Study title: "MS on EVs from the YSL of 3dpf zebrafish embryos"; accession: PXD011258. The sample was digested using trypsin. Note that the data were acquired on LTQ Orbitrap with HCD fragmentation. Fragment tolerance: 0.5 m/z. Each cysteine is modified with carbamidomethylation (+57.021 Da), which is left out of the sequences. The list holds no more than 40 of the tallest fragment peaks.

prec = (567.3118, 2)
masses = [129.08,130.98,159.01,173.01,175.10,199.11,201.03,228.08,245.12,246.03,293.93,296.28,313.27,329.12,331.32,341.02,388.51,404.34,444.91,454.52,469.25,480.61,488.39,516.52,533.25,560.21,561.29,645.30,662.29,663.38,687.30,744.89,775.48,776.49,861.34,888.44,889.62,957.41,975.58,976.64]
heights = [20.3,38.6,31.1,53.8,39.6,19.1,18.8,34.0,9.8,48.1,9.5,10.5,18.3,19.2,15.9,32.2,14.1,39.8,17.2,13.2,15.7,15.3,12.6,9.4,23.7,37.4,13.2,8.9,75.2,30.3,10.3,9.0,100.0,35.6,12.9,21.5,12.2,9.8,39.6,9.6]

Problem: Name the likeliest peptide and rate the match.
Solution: SASLIEETKR
Confidence: near certain
Runners-up: none

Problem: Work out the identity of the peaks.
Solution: 130.98 -> a2, 159.01 -> b2, 175.10 -> y1, 228.08 -> b3-18, 246.03 -> b3, 388.51 -> y6^2, 404.34 -> y3, 444.91 -> y7^2, 488.39 -> y8^2, 533.25 -> y4, 645.30 -> y5-17, 662.29 -> y5, 663.38 -> y5 13C, 775.48 -> y6, 776.49 -> y6 13C, 888.44 -> y7, 889.62 -> y7 13C, 957.41 -> y8-18, 975.58 -> y8, 976.64 -> y8 13C

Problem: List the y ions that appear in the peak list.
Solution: y1, y3, y4, y5, y6, y7 and y8.

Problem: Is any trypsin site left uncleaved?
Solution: n = 1; after K9.

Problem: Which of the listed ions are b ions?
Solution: b2 and b3.